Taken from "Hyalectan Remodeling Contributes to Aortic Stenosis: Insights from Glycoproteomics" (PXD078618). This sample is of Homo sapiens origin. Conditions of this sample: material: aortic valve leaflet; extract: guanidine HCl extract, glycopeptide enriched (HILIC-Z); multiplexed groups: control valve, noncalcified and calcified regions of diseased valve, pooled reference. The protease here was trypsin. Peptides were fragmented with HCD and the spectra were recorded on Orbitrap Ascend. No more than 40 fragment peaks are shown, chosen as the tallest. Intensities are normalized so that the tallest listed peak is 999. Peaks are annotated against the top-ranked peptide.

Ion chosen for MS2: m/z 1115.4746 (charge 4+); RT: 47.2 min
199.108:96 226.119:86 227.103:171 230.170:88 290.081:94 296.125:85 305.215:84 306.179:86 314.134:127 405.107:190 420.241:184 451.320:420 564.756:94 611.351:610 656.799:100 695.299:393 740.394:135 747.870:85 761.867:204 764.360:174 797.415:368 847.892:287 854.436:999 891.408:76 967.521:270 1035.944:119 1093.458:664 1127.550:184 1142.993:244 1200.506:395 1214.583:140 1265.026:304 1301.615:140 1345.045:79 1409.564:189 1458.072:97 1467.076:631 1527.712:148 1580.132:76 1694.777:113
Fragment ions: 226.119 (internal-PQ) | 290.081 (internal-C[+57.0215]E) | 305.215 (intact tag) | 306.179 (y2 2+) | 405.107 (internal-C[+57.0215]ED) | 420.241 (b1) | 451.320 (y1) | 564.756 (b7 2+) | 611.351 (y2) | 656.799 (b9 2+) | 695.299 (b3) | 740.394 (y3) | 761.867 (b11 2+) | 797.415 (y4) | 847.892 (b13 2+) | 854.436 (y5) | 891.408 (b14 2+) | 967.521 (y6) | 1035.944 (b16 2+) | 1093.458 (b17 2+) | 1127.550 (y7) | 1142.993 (b18 2+) | 1200.506 (b19 2+) | 1214.583 (y8) | 1265.026 (b20 2+) | 1301.615 (y9) | 1345.045 (b21 2+) | 1409.564 (b22 2+) | 1458.072 (b23-H2O 2+) | 1467.076 (b23 2+) | 1694.777 (b13)
Peptide call: [+304.2071]-DC[+57.0215]DGGYRPSPLGDSC[+57.0215]EDVDEC[+57.0215]EDPQSSC[+57.0215]LGGEC[+57.0215]K[+304.2071] (99%)
PTMs: a TMTpro tag on the N-terminus, carbamidomethylation on C2, carbamidomethylation on C15, carbamidomethylation on C21, carbamidomethylation on C28, carbamidomethylation on C33 and a TMTpro tag on K34
Elemental formula: C165[13C]14H278N46[15N]4O72S5
Mass error: +2.4 ppm
From protein: Latent-transforming growth factor beta-binding protein 2 (LTBP2, Q14767)
Protein's organism: Homo sapiens
Observed mass: 4457.869 Da
Order not fixed by the main ion series: C2-D3, G4-R7, P8-S9, P10-L11, G12-D13, C15-E16, P24-Q25